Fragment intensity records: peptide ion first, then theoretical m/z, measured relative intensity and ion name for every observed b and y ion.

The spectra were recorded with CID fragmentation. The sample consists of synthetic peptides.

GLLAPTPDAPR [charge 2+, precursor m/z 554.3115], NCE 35
171.113 -> 1 (b2)
175.119 -> 1 (y1)
272.172 -> 1 (y2)
278.148 -> 1 (y5++)
284.197 -> 21 (b3)
328.672 -> 2 (y6++)
343.209 -> 3 (y3)
355.234 -> 38 (b4)
377.198 -> 10 (y7++)
412.717 -> 12 (y8++)
452.287 -> 1 (b5)
458.236 -> 1 (y4)
469.259 -> 10 (y9++)
525.801 -> 9 (y10++)
650.387 -> 1 (b7)
656.336 -> 1 (y6)
753.389 -> 100 (y7)
765.414 -> 1 (b8)
824.426 -> 9 (y8)
836.451 -> 2 (b9)
933.504 -> 1 (b10)
937.510 -> 1 (y9)
1050.594 -> 1 (y10)

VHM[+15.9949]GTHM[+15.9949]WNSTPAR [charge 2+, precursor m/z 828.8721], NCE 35
237.135 -> 3 (b2)
246.156 -> 1 (y2)
343.209 -> 23 (y3)
384.170 -> 11 (b3)
416.209 -> 1 (y7++)
444.257 -> 10 (y4)
489.727 -> 1 (y8++)
506.710 -> 1 (b8++)
531.289 -> 12 (y5)
542.239 -> 9 (b5)
558.256 -> 2 (y9++)
608.780 -> 1 (y10++)
637.291 -> 1 (y11++)
645.331 -> 15 (y6)
657.771 -> 4 (b11++)
679.298 -> 87 (b6)
706.298 -> 2 (b12++)
710.808 -> 100 (y12++)
741.816 -> 1 (b13++)
779.338 -> 72 (y13++)
826.333 -> 1 (b7)
831.411 -> 3 (y7)
978.446 -> 18 (y8)
1012.413 -> 7 (b8)
1115.505 -> 21 (y9)
1126.456 -> 15 (b9)
1213.488 -> 10 (b10)
1216.553 -> 10 (y10)
1273.574 -> 38 (y11)
1314.535 -> 6 (b11)
1420.610 -> 18 (y12)
1482.625 -> 3 (b13)

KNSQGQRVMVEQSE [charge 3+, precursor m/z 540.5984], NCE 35
235.092 -> 12 (y2)
243.145 -> 1 (b2)
258.132 -> 2 (b5++)
330.177 -> 1 (b3)
363.151 -> 3 (y3)
400.212 -> 2 (b7++)
449.746 -> 4 (b8++)
458.236 -> 2 (b4)
489.240 -> 2 (y8++)
492.194 -> 15 (y4)
515.257 -> 11 (b5)
515.267 -> 11 (b9++)
553.269 -> 1 (y9++)
564.801 -> 34 (b10++)
581.780 -> 1 (y10++)
591.262 -> 2 (y5)
629.322 -> 30 (b11++)
643.316 -> 2 (b6)
689.325 -> 3 (y12++)
693.351 -> 100 (b12++)
722.303 -> 1 (y6)
736.867 -> 68 (b13++)
746.346 -> 6 (y13++)
799.417 -> 1 (b7)
821.371 -> 1 (y7)
898.485 -> 1 (b8)
977.472 -> 1 (y8)
1029.526 -> 1 (b9)
1162.552 -> 1 (y10)